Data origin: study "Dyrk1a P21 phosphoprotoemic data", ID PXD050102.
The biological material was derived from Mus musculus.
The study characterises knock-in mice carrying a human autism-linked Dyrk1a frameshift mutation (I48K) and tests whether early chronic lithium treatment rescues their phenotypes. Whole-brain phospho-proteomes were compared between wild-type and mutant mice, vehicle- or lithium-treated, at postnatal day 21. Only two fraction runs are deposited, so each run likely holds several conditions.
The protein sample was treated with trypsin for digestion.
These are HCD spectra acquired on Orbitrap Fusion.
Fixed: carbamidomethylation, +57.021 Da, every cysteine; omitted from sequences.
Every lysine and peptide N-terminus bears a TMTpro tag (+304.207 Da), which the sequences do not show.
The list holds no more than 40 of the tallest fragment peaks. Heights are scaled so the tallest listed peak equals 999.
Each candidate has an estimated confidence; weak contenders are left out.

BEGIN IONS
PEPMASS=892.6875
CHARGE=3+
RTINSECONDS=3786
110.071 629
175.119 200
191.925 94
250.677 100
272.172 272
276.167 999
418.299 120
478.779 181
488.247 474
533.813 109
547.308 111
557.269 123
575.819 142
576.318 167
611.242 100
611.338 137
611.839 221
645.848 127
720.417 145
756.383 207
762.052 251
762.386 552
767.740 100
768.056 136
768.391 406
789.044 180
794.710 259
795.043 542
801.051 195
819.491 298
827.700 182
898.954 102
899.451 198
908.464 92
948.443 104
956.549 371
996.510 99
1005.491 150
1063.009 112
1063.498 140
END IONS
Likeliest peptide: LSQSVHHGAS[Phospho]S[Phospho]EGS[Phospho]LS[Phospho]PDTR, very strong, 98%
Monoisotopic mass: 2675.0393 Da
Precursor error: +0.5 ppm
Intensity explained: 46%
Cleavages seen: 10 of 19
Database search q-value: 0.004
Measured neutral mass: 2675.041 Da
Order taken from the database: S2-S4, S10-S16, P17-D18
Annotated peaks:
| m/z | ion |
|---|---|
| 276.167 | y2 |
| 110.071 | immonium H |
| 488.247 | y4 |
| 956.549 | b6 |
| 819.491 | b5 |
| 175.119 | y1 |
| 478.779 | b6^2 |
| 576.318 | b8^2+i |
| 720.417 | b4 |
| 575.819 | b8^2 |
| 611.338 | b9^2 |
| 645.848 | b10-H3PO4^2 |
| 557.269 | y5-H3PO4 |
| 418.299 | b1 |
| 547.308 | b7^2 |